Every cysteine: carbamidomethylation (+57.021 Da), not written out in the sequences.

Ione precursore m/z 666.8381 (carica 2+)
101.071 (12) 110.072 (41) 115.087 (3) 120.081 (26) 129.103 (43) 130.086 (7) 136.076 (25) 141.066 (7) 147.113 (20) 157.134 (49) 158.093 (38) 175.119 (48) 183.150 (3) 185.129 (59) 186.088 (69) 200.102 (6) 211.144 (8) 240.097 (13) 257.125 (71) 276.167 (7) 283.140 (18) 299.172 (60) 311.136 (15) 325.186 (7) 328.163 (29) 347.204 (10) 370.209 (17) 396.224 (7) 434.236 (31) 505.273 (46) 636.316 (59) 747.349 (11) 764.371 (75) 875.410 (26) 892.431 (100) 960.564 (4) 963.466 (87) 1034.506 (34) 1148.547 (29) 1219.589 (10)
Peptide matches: {"IANAAQQMASATR": 0.99}
Mods: none
Chemical formula: C53H93N19O19S
Calculated monoisotopic mass: 1331.6616 Da
Precursor mass error: +0.0 ppm
Share of listed intensity explained: 80%
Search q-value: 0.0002
Observed mass: 1331.662 Da
Stretches of unproven order: none
Marked peaks:
m/z 892.431: y8
m/z 963.466: y9
m/z 764.371: y7
m/z 257.125: int. QQ
m/z 186.088: int. AN
m/z 299.172: b3
m/z 185.129: b2
m/z 636.316: y6
m/z 157.134: a2
m/z 175.119: y1
m/z 505.273: y5
m/z 158.093: y1-NH3
m/z 1034.506: y10
m/z 434.236: y4
m/z 1148.547: y11
m/z 328.163: int. AQQ
m/z 875.410: y8-NH3
m/z 370.209: b4
m/z 101.071: imm(Q)
m/z 747.349: y7-NH3
m/z 347.204: y3
m/z 1219.589: y12
m/z 276.167: y2
m/z 200.102: int. AQ

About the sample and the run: The sample was prepared from Arabidopsis thaliana. Conditions of this sample: strain: Col-0; material: roots; treatment: naphthyl acetic acid; dose: 5 µM; time: 3 days after treatment (17 days growth); medium: 0.3x Murashige and Skoog, 1% sucrose, liquid; extract: anti-GFP co-immunoprecipitation of crosslinked microsomes. Protein digestion was performed with trypsin. The mass spectrometer was Q Exactive.